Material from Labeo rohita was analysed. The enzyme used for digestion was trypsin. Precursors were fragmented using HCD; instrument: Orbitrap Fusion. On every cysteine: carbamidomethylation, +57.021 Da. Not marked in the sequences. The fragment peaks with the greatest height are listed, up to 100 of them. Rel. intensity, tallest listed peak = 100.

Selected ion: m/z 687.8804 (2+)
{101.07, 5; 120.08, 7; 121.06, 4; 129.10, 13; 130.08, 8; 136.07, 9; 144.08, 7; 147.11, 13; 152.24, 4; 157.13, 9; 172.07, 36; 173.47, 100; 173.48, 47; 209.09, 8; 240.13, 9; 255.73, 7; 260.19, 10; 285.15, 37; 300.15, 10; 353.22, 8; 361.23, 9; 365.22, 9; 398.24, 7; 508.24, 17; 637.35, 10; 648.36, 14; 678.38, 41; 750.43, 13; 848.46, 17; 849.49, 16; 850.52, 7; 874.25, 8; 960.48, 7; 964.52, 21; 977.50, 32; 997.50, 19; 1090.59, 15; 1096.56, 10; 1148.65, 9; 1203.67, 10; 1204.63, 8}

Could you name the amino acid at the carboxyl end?
Lysine, i.e. K.

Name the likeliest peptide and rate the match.
(+43.01)-QLIESLGTETLK
Confidence in the match: highly likely

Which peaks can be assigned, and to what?
ion	m/z
b2+	285.15
b1+	172.07
y9+	977.50
y8+	848.46
y10+	1090.59
y6+	648.36
y1+	147.11
y1-H2O+	129.10
y2+	260.19
y11+	1203.67
y1-NH3+	130.08
y9-NH3+	960.48
b3+	398.24
a1+	144.08
imm. Q	101.07

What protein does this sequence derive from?
Major vault protein (ROHU_029253, A0A498LX76), residues 764 to 775 (not unique: other genes encoding it, 1).

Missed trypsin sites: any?
It has none.